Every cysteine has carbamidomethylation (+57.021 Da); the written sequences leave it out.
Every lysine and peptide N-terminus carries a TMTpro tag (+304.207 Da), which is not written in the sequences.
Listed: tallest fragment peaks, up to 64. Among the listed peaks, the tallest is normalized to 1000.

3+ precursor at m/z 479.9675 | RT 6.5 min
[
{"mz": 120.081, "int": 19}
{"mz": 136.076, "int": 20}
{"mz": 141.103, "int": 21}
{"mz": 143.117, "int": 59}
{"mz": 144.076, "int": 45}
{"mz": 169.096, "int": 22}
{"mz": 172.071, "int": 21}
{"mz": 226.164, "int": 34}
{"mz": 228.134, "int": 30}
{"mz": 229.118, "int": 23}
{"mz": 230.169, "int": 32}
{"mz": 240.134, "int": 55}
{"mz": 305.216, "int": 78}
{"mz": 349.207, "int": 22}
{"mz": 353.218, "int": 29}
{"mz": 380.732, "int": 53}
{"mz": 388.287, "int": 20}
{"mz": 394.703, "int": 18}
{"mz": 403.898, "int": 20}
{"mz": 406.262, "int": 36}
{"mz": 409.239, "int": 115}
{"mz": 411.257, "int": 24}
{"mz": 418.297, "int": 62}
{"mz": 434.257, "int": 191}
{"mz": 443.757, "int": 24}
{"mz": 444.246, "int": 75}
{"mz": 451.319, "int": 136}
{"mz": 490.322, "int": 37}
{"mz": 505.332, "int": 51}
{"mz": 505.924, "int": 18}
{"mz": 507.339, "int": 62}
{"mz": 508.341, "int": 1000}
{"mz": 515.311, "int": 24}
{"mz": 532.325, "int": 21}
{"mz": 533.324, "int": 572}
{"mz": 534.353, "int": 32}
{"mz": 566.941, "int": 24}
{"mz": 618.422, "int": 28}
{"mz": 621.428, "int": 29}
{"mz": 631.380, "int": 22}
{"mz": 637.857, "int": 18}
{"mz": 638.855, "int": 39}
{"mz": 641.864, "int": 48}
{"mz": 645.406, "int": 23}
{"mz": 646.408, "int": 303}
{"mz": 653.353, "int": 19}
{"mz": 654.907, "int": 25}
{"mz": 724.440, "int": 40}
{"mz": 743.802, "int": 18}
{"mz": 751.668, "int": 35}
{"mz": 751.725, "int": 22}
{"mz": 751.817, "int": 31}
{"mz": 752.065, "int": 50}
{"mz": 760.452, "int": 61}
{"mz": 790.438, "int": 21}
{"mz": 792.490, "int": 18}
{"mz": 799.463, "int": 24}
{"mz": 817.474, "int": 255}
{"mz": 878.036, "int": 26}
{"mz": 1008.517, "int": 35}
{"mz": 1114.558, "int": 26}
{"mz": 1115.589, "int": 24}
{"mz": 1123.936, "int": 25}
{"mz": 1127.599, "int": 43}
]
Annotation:
* 451.319 = y1 +K
* 226.164 = y1^2+
* 508.341 = y2 +G
* 621.428 = y3 +L
* 792.490 = y5 +NG
* 434.257 = b1 +E
* 533.324 = b2 +V
* 646.408 = b3 +L
* 760.452 = b4 +N
* 817.474 = b5 +G
* 515.311 = b2-H2O
* 799.463 = b5-H2O
* 406.262 = a1
* 505.332 = a2
* 144.076 = int(NG-CO)
* 172.071 = int(NG)
* 228.134 = int(LN)
* 305.216 = cleaved tag
Peptide: EVLNGLGK
Match probability: 99%
Runners-up: none
PTMs: only the fixed ones | Monoisotopic mass: 1436.8848 Da | Error: -2.9 ppm | Intensity explained: 66% | Backbone bonds with an ion: 7 of 7 | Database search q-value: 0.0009 | Protein match: Amine oxidase [flavin-containing] A (MAOA, P21397) | Position in protein: 458-465 | Order not fixed by the main ion series: none

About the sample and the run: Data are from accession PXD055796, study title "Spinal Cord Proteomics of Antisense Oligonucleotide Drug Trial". Organism: Homo sapiens. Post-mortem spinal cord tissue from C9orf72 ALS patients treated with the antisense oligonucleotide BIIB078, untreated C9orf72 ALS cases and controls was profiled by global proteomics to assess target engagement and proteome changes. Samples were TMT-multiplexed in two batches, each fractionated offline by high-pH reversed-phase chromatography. Sample details: run type: fraction series; material: spinal cord tissue; extract: high-pH reversed-phase peptide fraction; fraction: 06. Enzyme used for proteolysis: trypsin. Note that the data were acquired on Orbitrap Astral with HCD fragmentation.